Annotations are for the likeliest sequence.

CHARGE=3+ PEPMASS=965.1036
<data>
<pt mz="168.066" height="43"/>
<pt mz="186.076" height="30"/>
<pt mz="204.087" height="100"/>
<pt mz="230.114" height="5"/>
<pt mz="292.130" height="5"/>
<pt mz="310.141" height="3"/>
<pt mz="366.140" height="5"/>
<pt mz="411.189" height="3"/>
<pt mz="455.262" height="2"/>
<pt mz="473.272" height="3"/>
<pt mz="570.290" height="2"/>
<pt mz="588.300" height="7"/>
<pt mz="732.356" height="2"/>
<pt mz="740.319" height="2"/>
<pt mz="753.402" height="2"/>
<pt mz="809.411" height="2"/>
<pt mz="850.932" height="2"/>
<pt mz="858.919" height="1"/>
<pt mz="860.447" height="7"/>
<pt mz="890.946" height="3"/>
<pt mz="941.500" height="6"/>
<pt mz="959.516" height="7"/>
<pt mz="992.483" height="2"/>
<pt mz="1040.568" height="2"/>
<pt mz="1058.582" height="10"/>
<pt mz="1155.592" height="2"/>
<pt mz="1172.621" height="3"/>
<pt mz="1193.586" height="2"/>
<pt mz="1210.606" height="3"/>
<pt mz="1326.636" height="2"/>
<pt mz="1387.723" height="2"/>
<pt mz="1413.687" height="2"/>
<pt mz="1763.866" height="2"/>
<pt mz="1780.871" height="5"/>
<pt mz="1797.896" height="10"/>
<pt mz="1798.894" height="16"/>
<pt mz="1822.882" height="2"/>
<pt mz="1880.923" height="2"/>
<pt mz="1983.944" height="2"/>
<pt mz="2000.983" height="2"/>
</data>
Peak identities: 310.141 is y2; 411.189 is y3; 740.319 is y7; 1210.606 is y12; 473.272 is b5; 588.300 is b6; 732.356 is b8; 860.447 is b9; 959.516 is b10; 1058.582 is b11; 1172.621 is b12; 1387.723 is b15; 292.130 is y2-18; 1193.586 is y12-17; 455.262 is b5-18; 570.290 is b6-18; 941.500 is b10-18; 1040.568 is b11-18; 1155.592 is b12-17; 168.066 is HexNAc-2H2O; 186.076 is HexNAc-H2O; 204.087 is HexNAc; 366.140 is HexHexNAc; 1797.896 is Y0; 2000.983 is Y1; 230.114 is internal TQ; 1798.894 is Y0+i
Peptide: KSASVDGSKVVN(HexNAc3Hex3)GSATQY, 0.90
Mods: an N-glycan of composition HexNAc3Hex3 on N12
Molecular formula: C117H193N25O59
Calculated monoisotopic mass: 2892.2870 Da
Matched intensity: 92%
Bond coverage: 9 of 17

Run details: The sample material stems from Caenorhabditis elegans. Recorded for this sample: strain: syp-4::ha(ie29); gfp::cosa-1(meIs8); genotype: HA-tagged SYP-4, GFP-tagged COSA-1; material: meiotic nuclei from germline; time: young adult (48 hours after L1); medium: peptone-enriched nematode growth medium with E. coli OP50; treatment: bait: anti-HA antibody (SYP-4::HA); extract: anti-HA immunoprecipitation, in-gel digestion. The peptides come from proteins digested with chymotrypsin.